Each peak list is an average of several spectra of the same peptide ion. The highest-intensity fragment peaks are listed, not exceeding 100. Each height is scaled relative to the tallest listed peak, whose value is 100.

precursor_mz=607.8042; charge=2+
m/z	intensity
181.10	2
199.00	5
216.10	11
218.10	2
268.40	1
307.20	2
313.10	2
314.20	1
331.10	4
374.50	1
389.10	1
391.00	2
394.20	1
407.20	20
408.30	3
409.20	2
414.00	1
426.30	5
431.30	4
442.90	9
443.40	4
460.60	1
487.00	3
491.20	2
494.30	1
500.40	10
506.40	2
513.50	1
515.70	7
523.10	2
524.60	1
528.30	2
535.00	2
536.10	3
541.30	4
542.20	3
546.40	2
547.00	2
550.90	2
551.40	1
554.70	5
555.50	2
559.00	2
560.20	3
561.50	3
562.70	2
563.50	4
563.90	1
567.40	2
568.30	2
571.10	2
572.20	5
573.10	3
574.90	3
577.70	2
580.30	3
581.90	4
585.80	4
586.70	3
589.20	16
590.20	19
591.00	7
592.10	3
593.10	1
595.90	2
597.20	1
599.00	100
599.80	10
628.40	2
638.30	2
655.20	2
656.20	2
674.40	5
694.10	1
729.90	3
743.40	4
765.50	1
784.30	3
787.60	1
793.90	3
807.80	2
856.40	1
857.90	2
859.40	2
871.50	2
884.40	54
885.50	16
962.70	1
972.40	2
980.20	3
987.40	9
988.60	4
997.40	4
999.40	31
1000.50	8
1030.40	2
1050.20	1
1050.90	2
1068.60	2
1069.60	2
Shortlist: {"NTDPLNENVAK": 0.99}
PTMs: none
Calculated mass: 1213.5939 Da
Backbone bonds with an ion: 7 of 10
Protein match: Myosin type-2 heavy chain 1 (myo2, Q9USI6)
Protein's organism: Schizosaccharomyces pombe
Order not fixed by the main ion series: N1-T2, P4-L5, N8-V9
Assigned peaks: 199.00: b2-NH3 | 216.10: b2 | 313.10: b3-H2O | 331.10: b3 | 431.30: y4 | 442.90: y8++ | 500.40: y9++ | 541.30: b5 | 560.20: y5 | 599.00: parent-H2O++ | 638.30: b6-NH3 | 674.40: y6 | 784.30: b7 | 884.40: y8 | 885.50: y8 isotope | 997.40: b9 | 999.40: y9 | 1000.50: y9 isotope | 1068.60: b10 | 1069.60: b10 isotope

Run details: Organism of origin: Schizosaccharomyces pombe. How were the ions fragmented? By CID. Fragment masses are of low resolution, good to about 0.5 m/z.